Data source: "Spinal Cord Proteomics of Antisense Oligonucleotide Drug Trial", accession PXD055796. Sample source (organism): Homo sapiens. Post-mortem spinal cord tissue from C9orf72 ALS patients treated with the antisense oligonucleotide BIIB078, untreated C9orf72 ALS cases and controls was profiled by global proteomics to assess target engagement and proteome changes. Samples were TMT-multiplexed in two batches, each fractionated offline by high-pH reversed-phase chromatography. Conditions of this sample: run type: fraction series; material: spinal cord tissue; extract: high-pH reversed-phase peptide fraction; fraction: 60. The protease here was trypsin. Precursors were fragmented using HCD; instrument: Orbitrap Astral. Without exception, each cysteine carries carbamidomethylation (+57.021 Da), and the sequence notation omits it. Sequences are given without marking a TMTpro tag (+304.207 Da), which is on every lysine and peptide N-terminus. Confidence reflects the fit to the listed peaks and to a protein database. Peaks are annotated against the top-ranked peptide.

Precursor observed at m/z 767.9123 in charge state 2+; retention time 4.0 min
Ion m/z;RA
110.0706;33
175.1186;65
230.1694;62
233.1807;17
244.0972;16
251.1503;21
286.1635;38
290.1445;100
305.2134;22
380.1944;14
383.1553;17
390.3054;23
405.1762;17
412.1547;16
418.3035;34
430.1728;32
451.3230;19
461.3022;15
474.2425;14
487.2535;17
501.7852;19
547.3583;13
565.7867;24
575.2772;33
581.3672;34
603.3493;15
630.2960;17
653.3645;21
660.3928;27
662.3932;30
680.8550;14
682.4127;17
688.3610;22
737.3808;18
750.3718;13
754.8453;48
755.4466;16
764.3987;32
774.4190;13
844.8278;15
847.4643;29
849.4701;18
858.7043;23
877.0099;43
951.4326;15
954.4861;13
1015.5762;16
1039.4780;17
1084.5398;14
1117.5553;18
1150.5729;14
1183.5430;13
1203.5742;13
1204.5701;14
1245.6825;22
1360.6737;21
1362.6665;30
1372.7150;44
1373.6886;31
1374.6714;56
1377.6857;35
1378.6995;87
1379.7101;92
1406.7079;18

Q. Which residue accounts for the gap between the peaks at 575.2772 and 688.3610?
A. It works out to 113.0838, which fits leucine or isoleucine (L/I) (residue mass 113.0841).

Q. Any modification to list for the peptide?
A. None to report.

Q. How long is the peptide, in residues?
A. Number of residues: 10.

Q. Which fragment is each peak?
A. 175.1186: y1+ +R; 290.1445: y2+ +D; 405.1762: y3+ +D; 575.2772: y5+ +VA; 688.3610: y6+ +I; 418.3035: b1+ +L; 581.3672: b2+ +Y; 847.4643: b4+ +EH; 1245.6825: b8+; 680.8550: b9++ +D; 390.3054: a1+; 682.4127: a3+; 380.1944: internal EHI; 430.1728: internal YEH; 110.0706: immonium H; 305.2134: cleaved tag

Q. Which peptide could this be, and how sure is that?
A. LYEHIVADDR - near certain, 99%

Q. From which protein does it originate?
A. Lanosterol synthase (LSS, P48449), residues 319 to 328.

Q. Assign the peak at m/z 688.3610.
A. Identity of m/z 688.3610: y6+ - the last 6 residues (IVADDR), charge 1+.

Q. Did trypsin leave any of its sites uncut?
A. No site was missed.

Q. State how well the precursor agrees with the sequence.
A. Calc. m/z 767.9129, error -0.7 ppm.